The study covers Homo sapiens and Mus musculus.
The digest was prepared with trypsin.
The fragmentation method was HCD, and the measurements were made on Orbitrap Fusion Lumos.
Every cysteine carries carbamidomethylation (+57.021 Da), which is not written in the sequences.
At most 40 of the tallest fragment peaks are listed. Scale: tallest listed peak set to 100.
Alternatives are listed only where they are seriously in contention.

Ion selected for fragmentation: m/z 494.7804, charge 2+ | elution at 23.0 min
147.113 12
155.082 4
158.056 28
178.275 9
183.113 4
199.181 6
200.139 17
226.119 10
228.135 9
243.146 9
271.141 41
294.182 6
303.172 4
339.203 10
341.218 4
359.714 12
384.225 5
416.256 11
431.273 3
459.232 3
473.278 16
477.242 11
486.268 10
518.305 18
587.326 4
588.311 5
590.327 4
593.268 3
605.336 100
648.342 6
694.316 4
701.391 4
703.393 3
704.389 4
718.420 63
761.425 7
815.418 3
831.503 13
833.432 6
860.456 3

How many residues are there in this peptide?
The peptide is 8 residues long.

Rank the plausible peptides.
[Carbamyl]-NLLSSQRK (prob. 90%)

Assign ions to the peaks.
147.113 y1, 158.056 b1, 243.146 a2, 271.141 b2, 303.172 y5++, 359.714 y6++, 384.225 b3, 416.256 y7++, 431.273 y3, 459.232 SSQR internal, 486.268 parent-NH3++, 518.305 y4, 587.326 y5-H2O, 588.311 y5-NH3, 605.336 y5, 701.391 y6-NH3, 718.420 y6, 831.503 y7

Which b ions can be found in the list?
b1, b2 and b3.

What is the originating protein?
Ubiquitin carboxyl-terminal hydrolase 53 (USP53, Q70EK8, Homo sapiens), residues 457 to 464.

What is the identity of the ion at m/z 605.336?
It is y5 at m/z 605.336: the last 5 residues (SSQRK), charge 1+.

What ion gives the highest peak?
The annotation at m/z 605.336 is y5, which stands for the last 5 residues (SSQRK), charge 1+.